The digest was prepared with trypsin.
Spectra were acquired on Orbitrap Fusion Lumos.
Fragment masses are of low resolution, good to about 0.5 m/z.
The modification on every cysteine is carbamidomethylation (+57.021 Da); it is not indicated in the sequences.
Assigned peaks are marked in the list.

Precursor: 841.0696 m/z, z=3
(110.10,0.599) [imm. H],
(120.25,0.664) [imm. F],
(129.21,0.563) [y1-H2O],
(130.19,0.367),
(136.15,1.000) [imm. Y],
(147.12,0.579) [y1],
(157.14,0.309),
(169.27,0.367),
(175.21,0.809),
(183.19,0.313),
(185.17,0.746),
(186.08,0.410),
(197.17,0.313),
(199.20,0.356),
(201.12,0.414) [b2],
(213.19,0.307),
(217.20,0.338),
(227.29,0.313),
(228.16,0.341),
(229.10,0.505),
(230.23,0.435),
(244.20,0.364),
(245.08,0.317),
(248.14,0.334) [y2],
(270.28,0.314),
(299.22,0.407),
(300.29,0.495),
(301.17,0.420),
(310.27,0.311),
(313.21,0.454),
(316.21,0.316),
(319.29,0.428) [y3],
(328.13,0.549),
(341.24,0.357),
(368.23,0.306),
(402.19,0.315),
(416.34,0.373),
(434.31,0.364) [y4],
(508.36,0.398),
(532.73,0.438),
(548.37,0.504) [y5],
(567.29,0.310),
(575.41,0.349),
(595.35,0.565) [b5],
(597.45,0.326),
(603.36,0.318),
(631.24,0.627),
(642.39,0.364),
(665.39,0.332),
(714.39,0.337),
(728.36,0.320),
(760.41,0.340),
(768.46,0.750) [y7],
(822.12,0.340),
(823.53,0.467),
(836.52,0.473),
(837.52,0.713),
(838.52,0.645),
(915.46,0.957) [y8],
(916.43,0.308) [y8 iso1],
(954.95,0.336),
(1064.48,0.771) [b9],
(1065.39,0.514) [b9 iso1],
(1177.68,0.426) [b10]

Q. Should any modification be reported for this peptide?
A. Negative.

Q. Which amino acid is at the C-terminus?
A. K, lysine.

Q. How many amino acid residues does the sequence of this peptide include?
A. It has 22 residues.

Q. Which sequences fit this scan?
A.
- ISQEHPGWEIVTTQFGYNDATK, high, 99%

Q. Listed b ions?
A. b2, b5, b9 and b10.

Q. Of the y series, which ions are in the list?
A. y1, y2, y3, y4, y5, y7 and y8.